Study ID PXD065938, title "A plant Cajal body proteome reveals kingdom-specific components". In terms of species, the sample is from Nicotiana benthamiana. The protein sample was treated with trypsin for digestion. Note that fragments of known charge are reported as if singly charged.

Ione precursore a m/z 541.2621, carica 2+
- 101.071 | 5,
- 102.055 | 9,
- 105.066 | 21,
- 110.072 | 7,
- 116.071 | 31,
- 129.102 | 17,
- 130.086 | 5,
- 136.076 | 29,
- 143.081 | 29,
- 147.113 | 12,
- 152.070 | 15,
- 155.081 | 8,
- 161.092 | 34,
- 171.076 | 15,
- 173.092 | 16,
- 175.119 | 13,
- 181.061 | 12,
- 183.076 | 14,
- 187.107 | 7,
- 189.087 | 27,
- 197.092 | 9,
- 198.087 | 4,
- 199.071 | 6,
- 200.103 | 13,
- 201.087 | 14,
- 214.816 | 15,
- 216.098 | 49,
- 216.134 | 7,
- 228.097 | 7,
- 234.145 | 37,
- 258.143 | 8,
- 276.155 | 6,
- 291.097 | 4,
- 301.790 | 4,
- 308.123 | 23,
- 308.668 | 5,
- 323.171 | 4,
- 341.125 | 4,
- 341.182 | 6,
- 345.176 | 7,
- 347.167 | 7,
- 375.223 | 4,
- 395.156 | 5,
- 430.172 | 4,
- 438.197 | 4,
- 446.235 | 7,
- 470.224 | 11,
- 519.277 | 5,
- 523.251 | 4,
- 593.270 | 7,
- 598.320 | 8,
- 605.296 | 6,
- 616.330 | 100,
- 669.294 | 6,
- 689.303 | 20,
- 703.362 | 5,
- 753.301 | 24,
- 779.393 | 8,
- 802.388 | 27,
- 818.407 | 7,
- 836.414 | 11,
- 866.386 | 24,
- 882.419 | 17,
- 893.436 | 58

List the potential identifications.
STGGYPGSVEK - high

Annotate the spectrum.
y(6) (616.330), y(9) (893.436), int TGG (216.098), a(2) (161.092), Y immonium (136.076), b(2) (189.087), y(1)-H2O (129.102), b(2)-H2O (171.076), y(1) (147.113), int PGSVE (470.224), y(8) (836.414), E immonium (102.055), y(2)-H2O (258.143), y(7) (779.393), y(6)-H2O (598.320), b(3)-H2O (228.097), y(8)-H2O (818.407), int PGSV (341.182), y(2) (276.155), y(5) (519.277), y(6)++ (308.668), y(1)-NH3 (130.086), int TGG-H2O (198.087), y(3) (375.223)

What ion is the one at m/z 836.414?
The ion y(8) gives the peak at m/z 836.414; it corresponds to the last 8 residues (GYPGSVEK), charge 1+.

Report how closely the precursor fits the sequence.
The m/z should be 541.2617 in theory, so the error is +0.8 ppm.

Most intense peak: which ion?
What appears at m/z 616.330 is y(6), namely the last 6 residues (PGSVEK), charge 1+.

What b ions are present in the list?
b2.